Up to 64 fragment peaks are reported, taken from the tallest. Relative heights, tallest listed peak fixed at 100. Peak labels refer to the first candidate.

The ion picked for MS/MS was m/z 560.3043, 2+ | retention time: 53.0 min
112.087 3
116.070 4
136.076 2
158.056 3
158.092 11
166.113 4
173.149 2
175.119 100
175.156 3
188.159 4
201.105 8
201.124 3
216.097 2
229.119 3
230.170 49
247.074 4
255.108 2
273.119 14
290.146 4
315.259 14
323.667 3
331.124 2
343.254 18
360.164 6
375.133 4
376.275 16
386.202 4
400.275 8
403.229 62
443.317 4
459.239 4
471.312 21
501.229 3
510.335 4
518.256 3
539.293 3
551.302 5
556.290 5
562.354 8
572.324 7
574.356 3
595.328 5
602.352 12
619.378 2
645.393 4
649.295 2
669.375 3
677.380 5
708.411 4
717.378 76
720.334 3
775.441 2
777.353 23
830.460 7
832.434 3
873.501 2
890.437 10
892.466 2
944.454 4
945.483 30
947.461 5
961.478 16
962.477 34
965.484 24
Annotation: 112.087 [R-NH3 immonium], 158.092 [y1-NH3], 175.119 [y1], 201.124 [internal-DL-CO], 229.119 [internal-DL], 230.170 [whole tag], 247.074 [internal-MD], 273.119 [y2-NH3], 290.146 [y2], 315.259 [a1], 343.254 [b1], 375.133 [internal-GAMD], 386.202 [y3-NH3], 400.275 [b2], 403.229 [y3], 443.317 [a3], 471.312 [b3], 501.229 [y4-NH3], 518.256 [y4], 551.302 [parent-H2O^2], 574.356 [a4], 602.352 [b4], 649.295 [y5], 717.378 [b5], 720.334 [y6], 777.353 [y7], 830.460 [b6], 945.483 [b7]
Top candidate: [+229.1629]-LGAMDLDR (very high)
Mods: a TMT 6/10/11-plex tag on the N-terminus
Calculated monoisotopic mass: 1118.5957 Da
Intensity explained: 69%
Bonds covered: 7 of 7
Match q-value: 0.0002
Order not shown by the fragments: none

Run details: Species in the dataset: Homo sapiens and Mus musculus. Sample conditions: method: TMT isobaric labelling, high pH reversed-phase fractionation, nanoLC-MS/MS DDA; fraction: fraction 10. Enzymatic digestion was performed using trypsin. Fragmentation: HCD.